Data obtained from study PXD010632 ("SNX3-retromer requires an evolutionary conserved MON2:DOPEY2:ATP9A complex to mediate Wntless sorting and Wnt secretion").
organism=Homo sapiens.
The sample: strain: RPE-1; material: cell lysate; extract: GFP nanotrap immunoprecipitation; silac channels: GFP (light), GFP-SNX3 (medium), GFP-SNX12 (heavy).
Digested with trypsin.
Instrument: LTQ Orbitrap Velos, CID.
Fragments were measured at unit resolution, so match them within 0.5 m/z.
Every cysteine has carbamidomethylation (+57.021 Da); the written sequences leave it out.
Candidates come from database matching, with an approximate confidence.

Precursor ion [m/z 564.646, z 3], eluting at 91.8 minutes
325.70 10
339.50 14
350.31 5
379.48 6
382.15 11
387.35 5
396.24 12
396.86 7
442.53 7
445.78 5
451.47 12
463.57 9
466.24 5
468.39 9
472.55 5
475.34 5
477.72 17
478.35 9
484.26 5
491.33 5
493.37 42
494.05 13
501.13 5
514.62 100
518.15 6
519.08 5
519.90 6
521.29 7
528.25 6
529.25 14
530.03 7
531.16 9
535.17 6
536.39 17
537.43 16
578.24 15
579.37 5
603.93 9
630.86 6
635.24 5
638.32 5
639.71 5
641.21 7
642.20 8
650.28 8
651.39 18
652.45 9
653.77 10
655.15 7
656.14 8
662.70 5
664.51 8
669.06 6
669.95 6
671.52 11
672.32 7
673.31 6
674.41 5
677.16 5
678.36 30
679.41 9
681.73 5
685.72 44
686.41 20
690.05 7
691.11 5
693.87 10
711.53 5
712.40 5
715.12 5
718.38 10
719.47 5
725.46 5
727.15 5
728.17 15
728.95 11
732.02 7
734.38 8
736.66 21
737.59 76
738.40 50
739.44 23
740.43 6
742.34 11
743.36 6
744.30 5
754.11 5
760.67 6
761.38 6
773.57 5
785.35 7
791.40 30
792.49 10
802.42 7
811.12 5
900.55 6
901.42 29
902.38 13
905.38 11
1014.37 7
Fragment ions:
396.24 → b7^2
451.47 → y7^2
477.72 → b8^2
521.29 → b9^2
578.24 → b10^2
651.39 → y5
652.45 → y5+i
671.52 → b11^2
678.36 → b6
679.41 → b6+i
693.87 → y11^2
728.17 → b12^2
737.59 → y12^2
738.40 → y6
739.44 → y6+i
791.40 → b7
792.49 → b7+i
901.42 → y7
902.38 → y7+i
Assignment: AM(ox)SR(+6)PILYSNWLSK(+4)
Posterior probability: 99%
Also possible: none in contention
Formula: C70[13C]6H116[2H]4N20O21S
Calculated mass: 1690.9110 Da
Order not shown by the fragments: A1-M2, R4-I6, S13-K14